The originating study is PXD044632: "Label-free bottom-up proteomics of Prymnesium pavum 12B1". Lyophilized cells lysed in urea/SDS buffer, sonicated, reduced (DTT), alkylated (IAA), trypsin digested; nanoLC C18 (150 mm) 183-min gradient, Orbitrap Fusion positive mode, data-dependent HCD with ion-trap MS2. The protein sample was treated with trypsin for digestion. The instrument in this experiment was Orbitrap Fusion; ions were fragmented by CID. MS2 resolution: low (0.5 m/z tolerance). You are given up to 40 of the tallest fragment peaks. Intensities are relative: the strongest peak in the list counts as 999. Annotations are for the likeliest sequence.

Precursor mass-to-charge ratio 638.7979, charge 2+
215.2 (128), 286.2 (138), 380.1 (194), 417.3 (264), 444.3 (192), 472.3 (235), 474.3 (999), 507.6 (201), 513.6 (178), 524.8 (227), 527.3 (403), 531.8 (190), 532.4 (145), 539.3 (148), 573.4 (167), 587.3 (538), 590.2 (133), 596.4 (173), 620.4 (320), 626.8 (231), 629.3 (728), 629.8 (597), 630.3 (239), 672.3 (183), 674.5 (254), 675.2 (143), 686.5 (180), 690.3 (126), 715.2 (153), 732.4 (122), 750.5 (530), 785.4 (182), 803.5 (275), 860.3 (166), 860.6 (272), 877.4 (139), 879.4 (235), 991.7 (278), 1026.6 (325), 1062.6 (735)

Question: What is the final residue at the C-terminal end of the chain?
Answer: Arginine (R).

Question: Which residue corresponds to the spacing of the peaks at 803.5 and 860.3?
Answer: Taking the difference yields 56.8, in agreement with glycine (G), residue mass 57.0.

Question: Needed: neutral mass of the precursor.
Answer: M = (m/z − 1.00728) × 2 = 1275.581 Da.

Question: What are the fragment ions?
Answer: 286.2 -> y3-NH3 | 380.1 -> b3-H2O | 417.3 -> y4 | 474.3 -> y5 | 527.3 -> b4 | 587.3 -> y6 | 629.8 -> parent-H2O++ | 672.3 -> b5-H2O | 690.3 -> b5 | 732.4 -> y7-H2O | 750.5 -> y7 | 785.4 -> b6-H2O | 803.5 -> b6 | 860.3 -> b7 | 879.4 -> y8 | 1026.6 -> y9

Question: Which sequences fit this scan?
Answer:
1. YSFEYLGNGAR (0.99)

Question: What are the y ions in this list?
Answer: y4, y5, y6, y7, y8 and y9.

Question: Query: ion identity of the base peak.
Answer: The peak at m/z 474.3 is y5: the last 5 residues (GNGAR), charge 1+.